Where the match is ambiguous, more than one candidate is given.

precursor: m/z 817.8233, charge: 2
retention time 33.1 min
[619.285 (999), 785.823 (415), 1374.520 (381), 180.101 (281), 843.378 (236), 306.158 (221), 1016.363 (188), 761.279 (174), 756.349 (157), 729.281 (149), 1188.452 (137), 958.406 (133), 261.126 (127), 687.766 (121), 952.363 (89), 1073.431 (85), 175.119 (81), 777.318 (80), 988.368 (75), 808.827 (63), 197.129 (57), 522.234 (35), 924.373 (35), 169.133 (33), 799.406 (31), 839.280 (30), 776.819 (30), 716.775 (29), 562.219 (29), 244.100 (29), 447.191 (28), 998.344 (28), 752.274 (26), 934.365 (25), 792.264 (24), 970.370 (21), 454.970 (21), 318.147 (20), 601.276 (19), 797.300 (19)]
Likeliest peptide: IM[+15.9949]GEDDDSHPSEMR [0.99]
Modified residues: oxidation on M2
Formula: C63H99N19O28S2
Calculated monoisotopic mass: 1633.6348 Da
Error: -1.7 ppm
Intensity explained: 86%
From protein: PITH domain-containing protein 1 (PITHD1, Q9GZP4)
Organism: Homo sapiens
Order taken from the database: S11-E12
Fragment assignments:
y1+ 175.119
b2-CH4SO+ 197.129
b2+ 261.126
y2+ 306.158
b3+ 318.147
b4+ 447.191
y4+ 522.234
b5+ 562.219
y5-H2O+ 601.276
y5+ 619.285
y12++ 687.766
y13-CH4SO++ 729.281
y13-H2O++ 752.274
y6+ 756.349
y13++ 761.279
precursor-CH4SO++ 785.823
b7+ 792.264
precursor-H2O++ 808.827
y7+ 843.378
b9-CH4SO+ 952.363
y8+ 958.406
a9+ 988.368
b9-H2O+ 998.344
b9+ 1016.363
y9+ 1073.431
y10+ 1188.452
y12+ 1374.520

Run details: The sample originates from Homo sapiens. Tandem mass spectra were obtained by HCD.